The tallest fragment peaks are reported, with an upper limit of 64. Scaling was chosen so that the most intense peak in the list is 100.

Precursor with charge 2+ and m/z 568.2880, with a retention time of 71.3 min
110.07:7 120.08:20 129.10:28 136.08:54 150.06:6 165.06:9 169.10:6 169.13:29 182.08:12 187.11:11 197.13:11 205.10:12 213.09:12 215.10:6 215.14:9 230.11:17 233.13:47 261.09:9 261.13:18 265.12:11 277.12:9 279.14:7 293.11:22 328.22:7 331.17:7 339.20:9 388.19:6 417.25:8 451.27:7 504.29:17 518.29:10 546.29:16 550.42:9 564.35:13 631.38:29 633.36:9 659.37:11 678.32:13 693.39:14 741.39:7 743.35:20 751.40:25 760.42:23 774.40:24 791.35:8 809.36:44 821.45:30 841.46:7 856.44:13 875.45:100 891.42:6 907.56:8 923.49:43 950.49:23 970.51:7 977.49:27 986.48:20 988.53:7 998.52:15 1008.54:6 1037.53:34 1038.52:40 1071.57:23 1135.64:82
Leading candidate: M(+15.99)ITDLEERL, 0.99
PTMs: oxidation on M1 | Monoisotopic mass: 1134.5591 Da | Share of listed intensity explained: 20% | Backbone bonds with an ion: 6 of 8 | Protein match: Myosin-9 (MYH9, P35579) | Protein's organism: Homo sapiens | Residues whose order the peaks leave open: E7-L9
Assignments:
875.45: y7
233.13: a2
774.40: y6
261.13: b2
546.29: y4
197.13: b2-CH4SO
659.37: y5
417.25: y3
988.53: y8
Looks chimeric with: VSEQELLRY/2 at m/z 568.80, with y1 182.08, b2 187.11, y3 451.27, y4 564.35, y5 693.39, y6 821.45, y7 950.49, y8 1037.53

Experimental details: Organism of origin: Homo sapiens. Conditions of this sample: material: primary tumor tissue (large intestine); clinical group: colorectal adenocarcinoma; extract: HLA class I peptides (W6/32 immunoprecipitation). The peptides were measured without protease digestion. Note that the instrument was Orbitrap Ascend.